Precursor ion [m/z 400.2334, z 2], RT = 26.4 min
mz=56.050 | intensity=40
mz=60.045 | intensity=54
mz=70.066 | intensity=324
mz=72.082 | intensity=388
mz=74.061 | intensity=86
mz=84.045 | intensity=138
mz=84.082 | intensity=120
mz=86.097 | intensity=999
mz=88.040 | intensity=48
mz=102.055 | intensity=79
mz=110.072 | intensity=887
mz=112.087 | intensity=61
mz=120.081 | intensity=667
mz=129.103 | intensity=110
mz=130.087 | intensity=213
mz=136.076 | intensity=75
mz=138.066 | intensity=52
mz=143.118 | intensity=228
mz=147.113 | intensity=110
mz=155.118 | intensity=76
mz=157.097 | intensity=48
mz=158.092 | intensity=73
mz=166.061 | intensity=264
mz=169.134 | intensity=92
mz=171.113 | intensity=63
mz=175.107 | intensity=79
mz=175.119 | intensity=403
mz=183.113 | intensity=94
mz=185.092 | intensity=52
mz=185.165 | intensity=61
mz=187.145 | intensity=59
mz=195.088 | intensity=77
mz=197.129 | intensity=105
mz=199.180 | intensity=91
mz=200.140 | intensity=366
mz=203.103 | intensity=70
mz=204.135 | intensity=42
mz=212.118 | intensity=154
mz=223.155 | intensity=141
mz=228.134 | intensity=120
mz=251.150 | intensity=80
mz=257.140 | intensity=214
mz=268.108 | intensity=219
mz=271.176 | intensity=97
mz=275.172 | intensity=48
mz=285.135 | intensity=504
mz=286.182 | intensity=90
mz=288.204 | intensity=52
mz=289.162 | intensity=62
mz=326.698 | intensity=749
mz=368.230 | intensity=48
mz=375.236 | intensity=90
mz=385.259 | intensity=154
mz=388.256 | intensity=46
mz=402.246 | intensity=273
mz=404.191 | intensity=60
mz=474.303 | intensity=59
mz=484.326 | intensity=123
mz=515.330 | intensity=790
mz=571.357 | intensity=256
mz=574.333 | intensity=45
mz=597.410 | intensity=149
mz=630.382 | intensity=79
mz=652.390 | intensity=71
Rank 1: HFLVGAR
Conf.: 65%
Other possibilities: FHLVGAR, 5%; anything else, 30%
These differ by one swap of neighbours.
Neutral mass: 798.452 Da
Ion assignments for the first candidate: y1 at 175.12; y4 at 402.25; y5 at 515.33; b2 at 285.14; y1-NH3 at 158.09; a2 at 257.14; int VG-CO at 129.10; int VG at 157.10; int VGA at 228.13; imm. V at 72.08; imm. L/I at 86.10; imm. H at 110.07; imm. R-NH3 at 112.09; imm. F at 120.08

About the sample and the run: Digestion: trypsin. Fragmentation mode: HCD.